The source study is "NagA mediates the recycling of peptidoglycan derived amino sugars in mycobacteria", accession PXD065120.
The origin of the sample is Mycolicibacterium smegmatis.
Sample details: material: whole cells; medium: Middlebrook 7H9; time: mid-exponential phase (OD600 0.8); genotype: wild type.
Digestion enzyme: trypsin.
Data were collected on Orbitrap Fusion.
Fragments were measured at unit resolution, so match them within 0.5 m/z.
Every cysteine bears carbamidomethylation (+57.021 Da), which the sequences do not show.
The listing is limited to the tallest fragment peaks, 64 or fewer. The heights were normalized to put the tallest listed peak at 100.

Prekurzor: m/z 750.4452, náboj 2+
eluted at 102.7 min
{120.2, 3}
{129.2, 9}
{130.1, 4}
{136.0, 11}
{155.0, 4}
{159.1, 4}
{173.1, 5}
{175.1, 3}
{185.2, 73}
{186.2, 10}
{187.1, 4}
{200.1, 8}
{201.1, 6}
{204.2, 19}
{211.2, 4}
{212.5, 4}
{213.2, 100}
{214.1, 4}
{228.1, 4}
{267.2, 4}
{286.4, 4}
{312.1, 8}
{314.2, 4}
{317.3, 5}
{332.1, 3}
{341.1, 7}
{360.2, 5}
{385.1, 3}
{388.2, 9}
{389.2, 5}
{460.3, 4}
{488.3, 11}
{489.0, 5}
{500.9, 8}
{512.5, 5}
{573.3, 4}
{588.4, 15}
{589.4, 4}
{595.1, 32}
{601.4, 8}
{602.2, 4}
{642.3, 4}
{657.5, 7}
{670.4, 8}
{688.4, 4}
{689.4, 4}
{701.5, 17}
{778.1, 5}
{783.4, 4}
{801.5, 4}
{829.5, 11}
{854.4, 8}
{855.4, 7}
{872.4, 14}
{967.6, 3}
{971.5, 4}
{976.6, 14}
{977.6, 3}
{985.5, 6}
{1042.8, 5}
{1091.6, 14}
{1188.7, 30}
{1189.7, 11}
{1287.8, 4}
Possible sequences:
1) VIVPDFQLSLAIGK: 0.99
Share of listed intensity explained: 61%; Taxon: Mycolicibacterium smegmatis; Observed mass: 1498.876 Da; Stretches of unproven order: V1-I2, S9-L10, G13-K14
Peak labels:
immonium F 120.2
y1-H2O 129.2
a2 185.2
y2 204.2
b2 213.2
b3 312.1
y3 317.3
y4 388.2
y6 588.4
y6 M+1 589.4
y11²⁺ 595.1
y7 701.5
y8 829.5
y9 976.6
y9 M+1 977.6
y10 1091.6
y11 1188.7
y11 M+1 1189.7
y12 1287.8